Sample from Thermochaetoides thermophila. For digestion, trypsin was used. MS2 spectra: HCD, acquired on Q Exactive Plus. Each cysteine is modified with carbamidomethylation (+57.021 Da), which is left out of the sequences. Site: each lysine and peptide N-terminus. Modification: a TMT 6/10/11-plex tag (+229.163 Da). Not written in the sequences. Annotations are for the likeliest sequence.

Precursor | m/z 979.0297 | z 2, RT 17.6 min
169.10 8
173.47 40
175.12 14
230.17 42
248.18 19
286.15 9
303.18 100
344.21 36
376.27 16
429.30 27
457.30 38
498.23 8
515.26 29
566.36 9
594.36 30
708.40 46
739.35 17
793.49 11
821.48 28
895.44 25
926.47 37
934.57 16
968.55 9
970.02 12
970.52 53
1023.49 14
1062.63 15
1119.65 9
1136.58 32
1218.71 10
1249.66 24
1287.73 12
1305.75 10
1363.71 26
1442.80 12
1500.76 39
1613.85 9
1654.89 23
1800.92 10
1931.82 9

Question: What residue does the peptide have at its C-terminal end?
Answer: R, arginine.

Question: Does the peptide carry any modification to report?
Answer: No, none to report.

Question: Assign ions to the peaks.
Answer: y1 +R = 175.12; y2 +Q = 303.18; y4 +PD = 515.26; y6 +SH = 739.35; y8 +GV = 895.44; y9 +Q = 1023.49; y10 +L = 1136.58; y11 +I = 1249.66; y12 +N = 1363.71; y13 +H = 1500.76; y14 +I = 1613.85; b1 +N = 344.21; b2 +I = 457.30; b3 +H = 594.36; b4 +N = 708.40; b5 +I = 821.48; b6 +L = 934.57; b7 +Q = 1062.63; b8 +G = 1119.65; b9 +V = 1218.71; b10 +S = 1305.75; b11 +H = 1442.80; b13 +PD = 1654.89; y2-NH3 = 286.15; y4-NH3 = 498.23; b10-H2O = 1287.73; a2 = 429.30; a3 = 566.36; a5 = 793.49; parent-H2O++ = 970.02; parent-NH3++ = 970.52; whole tag = 230.17

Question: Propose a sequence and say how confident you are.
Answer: NIHNILQGVSHPDQR
Conf.: almost certain
Other possibilities: n/a

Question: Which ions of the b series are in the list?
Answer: b1, b2, b3, b4, b5, b6, b7, b8, b9, b10, b11 and b13.

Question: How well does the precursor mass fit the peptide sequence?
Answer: Expected m/z 979.0319; deviation -2.2 ppm.